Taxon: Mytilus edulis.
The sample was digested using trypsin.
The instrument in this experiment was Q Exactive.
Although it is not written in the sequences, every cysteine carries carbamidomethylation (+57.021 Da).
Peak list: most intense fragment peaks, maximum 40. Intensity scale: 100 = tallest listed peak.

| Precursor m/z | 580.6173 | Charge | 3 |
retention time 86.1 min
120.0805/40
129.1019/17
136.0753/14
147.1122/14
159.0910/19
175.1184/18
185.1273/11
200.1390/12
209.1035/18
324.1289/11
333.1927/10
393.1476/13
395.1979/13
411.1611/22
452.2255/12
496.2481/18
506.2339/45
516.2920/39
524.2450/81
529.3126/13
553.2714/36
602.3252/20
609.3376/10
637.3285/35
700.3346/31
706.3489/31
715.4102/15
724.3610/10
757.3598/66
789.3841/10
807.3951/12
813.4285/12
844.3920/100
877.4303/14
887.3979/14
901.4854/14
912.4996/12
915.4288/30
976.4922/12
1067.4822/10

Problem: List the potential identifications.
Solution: HADSLLSTASGFTNYR (0.99)

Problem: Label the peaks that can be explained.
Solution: 844.3920 y7, 524.2450 b5, 757.3598 y6, 506.2339 b5-H2O, 120.0805 Imm-F, 553.2714 y4, 637.3285 b6, 706.3489 b7-H2O, 700.3346 y5, 915.4288 y8, 411.1611 b4, 175.1184 y1, 209.1035 b2, 496.2481 a5, 136.0753 Imm-Y, 393.1476 b4-H2O, 452.2255 y3, 807.3951 b8-H2O, 324.1289 b3, 609.3376 a6, 724.3610 b7

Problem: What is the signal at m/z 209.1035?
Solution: m/z 209.1035 is identified as b2, representing the first 2 residues (HA), charge 1+.

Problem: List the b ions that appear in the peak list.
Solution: b2, b3, b4, b5, b6 and b7.

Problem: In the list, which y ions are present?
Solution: y1, y3, y4, y5, y6, y7 and y8.

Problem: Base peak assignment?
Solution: m/z 844.3920 is due to y7, that is, the last 7 residues (SGFTNYR), charge 1+.